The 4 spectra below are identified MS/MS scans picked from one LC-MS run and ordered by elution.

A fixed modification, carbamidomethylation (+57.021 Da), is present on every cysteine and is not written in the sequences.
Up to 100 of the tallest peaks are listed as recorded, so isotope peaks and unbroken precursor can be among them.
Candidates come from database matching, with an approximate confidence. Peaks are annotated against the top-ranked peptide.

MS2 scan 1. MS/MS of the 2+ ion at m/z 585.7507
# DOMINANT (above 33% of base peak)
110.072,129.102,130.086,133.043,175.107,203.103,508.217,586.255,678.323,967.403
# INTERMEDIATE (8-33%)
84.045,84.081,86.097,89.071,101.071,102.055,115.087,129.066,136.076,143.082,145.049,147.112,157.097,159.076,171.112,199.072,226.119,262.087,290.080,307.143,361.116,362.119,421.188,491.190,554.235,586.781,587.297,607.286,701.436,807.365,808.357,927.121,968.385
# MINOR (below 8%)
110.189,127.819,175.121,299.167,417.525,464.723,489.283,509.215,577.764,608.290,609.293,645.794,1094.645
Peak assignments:
y1-H2O: 129.10
y4: 508.22
a2: 175.11
y6: 678.32
Imm-C(cam): 133.04
y8: 967.40
b2: 203.10
y1-NH3: 130.09
Imm-K-NH3: 84.08
int CEA: 361.12
y7: 807.37
y2: 307.14
y1: 147.11
Imm-E-H2O: 84.05
y5: 607.29
int TC: 262.09
int CE: 290.08
Imm-E: 102.06
int AV: 171.11
int CEA M+1: 362.12
y3: 421.19
y4-NH3: 491.19
y5 M+1: 608.29
Sequences that fit:
1. TTCEAVSNCK at M+1 (secure)
Elemental formula: C44H76N14O19S2
Monoisotopic mass: 1168.4853 Da
Measured neutral mass: 1169.487 Da (M+1 peak)
Order not fixed by the main ion series: none

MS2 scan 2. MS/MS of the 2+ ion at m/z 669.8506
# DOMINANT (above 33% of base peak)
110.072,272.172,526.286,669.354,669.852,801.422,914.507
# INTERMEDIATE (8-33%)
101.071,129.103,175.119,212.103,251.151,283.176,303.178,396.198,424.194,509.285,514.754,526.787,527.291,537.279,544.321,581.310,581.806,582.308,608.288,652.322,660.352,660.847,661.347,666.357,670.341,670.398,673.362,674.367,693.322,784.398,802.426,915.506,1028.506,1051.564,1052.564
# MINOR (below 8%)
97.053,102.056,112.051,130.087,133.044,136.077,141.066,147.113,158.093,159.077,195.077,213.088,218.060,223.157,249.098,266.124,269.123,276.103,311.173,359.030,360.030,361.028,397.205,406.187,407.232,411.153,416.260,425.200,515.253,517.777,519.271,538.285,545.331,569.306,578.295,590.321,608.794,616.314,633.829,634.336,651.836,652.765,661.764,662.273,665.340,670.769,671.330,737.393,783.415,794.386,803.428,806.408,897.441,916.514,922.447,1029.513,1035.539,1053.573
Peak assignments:
precursor^2+: 669.35
y6: 801.42
y7: 914.51
precursor^2+ M+1: 669.85
y8^2+: 526.29
Imm-H: 110.07
Imm-Q: 101.07
y1: 175.12
b4: 424.19
y8: 1051.56
y8^2+ M+1: 526.79
y7 M+1: 915.51
y6 M+1: 802.43
y5: 673.36
precursor-NH3^2+: 660.85
a4: 396.20
y9-NH3^2+: 581.81
b5: 537.28
y4: 544.32
precursor-H2O^2+: 660.35
y8 M+1: 1052.56
a5: 509.29
y9-H2O^2+: 581.31
precursor-NH3^2+ M+1: 661.35
y2: 303.18
y8^2+ M+2: 527.29
int HL: 251.15
y5 M+1: 674.37
y6-NH3: 784.40
y9-NH3^2+ M+1: 582.31
b3-H2O: 269.12
y3: 416.26
y10^2+: 633.83
y6 M+2: 803.43
y7 M+2: 916.51
b6: 665.34
b5 M+1: 538.29
y8 M+2: 1053.57
b7: 794.39
y9^2+: 590.32
b8: 922.45
b4 M+1: 425.20
b5-H2O: 519.27
b4-H2O: 406.19
y10^2+ M+1: 634.34
y6-H2O: 783.42
b2: 159.08
int HL-CO: 223.16
a4 M+1: 397.21
b2-H2O: 141.07
y8-NH3^2+: 517.78
y1-NH3: 158.09
int QH: 266.12
Imm-E: 102.06
Sequences that fit:
1. ASQHLQEQLQR at M+1 (secure)
Elemental formula: C55H92N20O19
Monoisotopic mass: 1336.6848 Da
Protein's organism: Giardia intestinalis
Measured neutral mass: 1337.687 Da (M+1 peak)
Order not fixed by the main ion series: none

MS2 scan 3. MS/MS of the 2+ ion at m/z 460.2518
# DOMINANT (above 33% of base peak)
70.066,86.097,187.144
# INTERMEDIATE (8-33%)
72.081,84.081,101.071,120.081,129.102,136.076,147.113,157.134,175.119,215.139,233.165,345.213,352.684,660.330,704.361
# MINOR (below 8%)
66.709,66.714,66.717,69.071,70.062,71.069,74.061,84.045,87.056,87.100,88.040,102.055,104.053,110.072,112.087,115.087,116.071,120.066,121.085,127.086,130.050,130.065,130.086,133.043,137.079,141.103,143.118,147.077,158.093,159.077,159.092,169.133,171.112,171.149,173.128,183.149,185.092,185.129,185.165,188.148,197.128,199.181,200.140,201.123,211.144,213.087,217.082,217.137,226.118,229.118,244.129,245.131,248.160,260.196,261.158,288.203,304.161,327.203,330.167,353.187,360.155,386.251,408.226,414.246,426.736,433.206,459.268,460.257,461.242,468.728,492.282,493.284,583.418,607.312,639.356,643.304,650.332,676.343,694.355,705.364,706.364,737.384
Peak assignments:
Imm-L/I: 86.10
a2: 187.14
Imm-P: 70.07
Imm-F: 120.08
y1-H2O: 129.10
y6: 704.36
y6^2+: 352.68
Imm-K-NH3: 84.08
y1: 147.11
y3: 345.21
b2: 215.14
a1: 74.06
y4: 492.28
y6 M+1: 705.36
b2-H2O: 197.13
a2 M+1: 188.15
y1-NH3: 130.09
Imm-D: 88.04
y6^2+ M+1: 353.19
Imm-L/I M+1: 87.10
int PD: 213.09
y5: 607.31
int IP-CO: 183.15
y5^2+: 304.16
int IP: 211.14
y4 M+1: 493.28
int PD-CO: 185.09
y6 M+2: 706.36
Imm-F M+1: 121.09
y2: 248.16
y3-H2O: 327.20
Imm-P M+1: 71.07
int PDF: 360.16
Sequences that fit:
1. TIPDFPTK at M+1 (secure)
Elemental formula: C43H67N9O13
Monoisotopic mass: 917.4858 Da
Protein's organism: Giardia intestinalis
Measured neutral mass: 918.489 Da (M+1 peak)
Order not fixed by the main ion series: T1-I2

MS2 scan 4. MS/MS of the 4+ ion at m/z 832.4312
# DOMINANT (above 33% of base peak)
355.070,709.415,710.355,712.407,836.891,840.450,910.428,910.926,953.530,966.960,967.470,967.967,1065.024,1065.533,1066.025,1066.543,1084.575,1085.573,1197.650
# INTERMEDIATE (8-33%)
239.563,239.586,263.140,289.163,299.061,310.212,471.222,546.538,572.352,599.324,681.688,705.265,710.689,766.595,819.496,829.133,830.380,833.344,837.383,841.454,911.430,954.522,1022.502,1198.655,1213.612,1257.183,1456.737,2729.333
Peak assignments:
b9: 953.53
y15^2+: 910.43
y18^2+ M+1: 1065.53
y14^2+: 836.89
y18^2+: 1065.02
b10: 1084.58
b8: 840.45
b11: 1197.65
y18^2+ M+2: 1066.03
y16^2+: 966.96
y18^3+: 710.36
b10 M+1: 1085.57
y16^2+ M+2: 967.97
y15^2+ M+1: 910.93
y16^2+ M+1: 967.47
y6: 709.42
int IPV: 310.21
y5: 572.35
y15^2+ M+2: 911.43
b11^2+: 599.32
y10: 1213.61
b11 M+1: 1198.66
b8 M+1: 841.45
y18^3+ M+1: 710.69
y2: 289.16
Sequences that fit:
1. EGVTVKPEIMIPVLFSENEMEIMHALVNR at M+1 (probable)
Elemental formula: C147H241N37O44S3
Monoisotopic mass: 3324.6920 Da
Measured neutral mass: 3325.696 Da (M+1 peak)
Order not fixed by the main ion series: E1-E8, P12-V13, S16-E19, M20-M23, A25-V27, N28-R29

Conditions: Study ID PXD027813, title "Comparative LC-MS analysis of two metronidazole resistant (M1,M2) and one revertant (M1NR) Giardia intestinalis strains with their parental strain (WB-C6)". This one is from Giardia lamblia ATCC 50803. Conditions of this sample: material: trophozoite cells; medium: TYI-S-33; strain: WB-C6; genotype: parental, metronidazole sensitive. The protease used was trypsin. Run on Q Exactive Plus, fragmented with HCD.